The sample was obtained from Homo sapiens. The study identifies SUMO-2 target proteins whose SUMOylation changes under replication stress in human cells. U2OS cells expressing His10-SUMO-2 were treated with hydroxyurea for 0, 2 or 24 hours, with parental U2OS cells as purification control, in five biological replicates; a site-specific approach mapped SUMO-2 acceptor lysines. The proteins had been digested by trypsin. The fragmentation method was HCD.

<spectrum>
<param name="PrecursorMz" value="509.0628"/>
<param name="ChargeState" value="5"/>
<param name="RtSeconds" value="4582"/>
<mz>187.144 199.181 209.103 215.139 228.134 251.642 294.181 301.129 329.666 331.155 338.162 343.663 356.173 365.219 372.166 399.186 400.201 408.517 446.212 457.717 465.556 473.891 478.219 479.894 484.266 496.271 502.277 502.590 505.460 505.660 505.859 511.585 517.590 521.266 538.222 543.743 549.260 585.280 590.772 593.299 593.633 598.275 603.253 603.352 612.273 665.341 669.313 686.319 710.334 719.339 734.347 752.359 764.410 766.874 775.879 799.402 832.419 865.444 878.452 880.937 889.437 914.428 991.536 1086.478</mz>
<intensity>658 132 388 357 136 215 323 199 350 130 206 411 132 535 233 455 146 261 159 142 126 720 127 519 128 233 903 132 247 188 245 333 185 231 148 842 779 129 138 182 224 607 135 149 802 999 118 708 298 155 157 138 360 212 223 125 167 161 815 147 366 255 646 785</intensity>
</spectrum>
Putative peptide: (carb)-MRFAHIDGDHLTLLNVYHAFK (secure, 99%)
PTMs: carbamylation on the N-terminus; Formula: C116H173N33O30S; Backbone bonds with an ion: 17 of 20; From protein: ATP-dependent RNA helicase DHX15 (DHX15, O43143); Measured neutral mass: 2540.278 Da
Peak assignments: int LT-CO = 187.144; int AH = 209.103; int LT = 215.139; int LN = 228.134; y4^2 = 251.642; y2 = 294.181; int YH = 301.129; b2 = 331.155; b5^2 = 343.663; int FAH = 356.173; y3 = 365.219; int YHA = 372.166; b6^2 = 400.201; b10^3 = 408.517; b11^3 = 446.212; b7^2 = 457.717; b3 = 478.219; b12^3 = 479.894; y4-H2O = 484.266; y8^2 = 496.271; y4 = 502.277; precursor-H2O^5 = 505.460; precursor-NH3^5 = 505.660; precursor-NH3^5+i = 505.859; b13^3 = 517.590; a4 = 521.266; b9^2 = 543.743; b4 = 549.260; b15^3 = 593.299; b15^3+i = 593.633; b10^2 = 612.273; y5 = 665.341; b5 = 686.319; b12-H2O^2 = 710.334; b12^2 = 719.339; y6 = 764.410; b13-H2O^2 = 766.874; b13^2 = 775.879; b6 = 799.402; b14^2 = 832.419; y7 = 878.452; b15-NH3^2 = 880.937; b15^2 = 889.437; b7 = 914.428; y8 = 991.536; b9 = 1086.478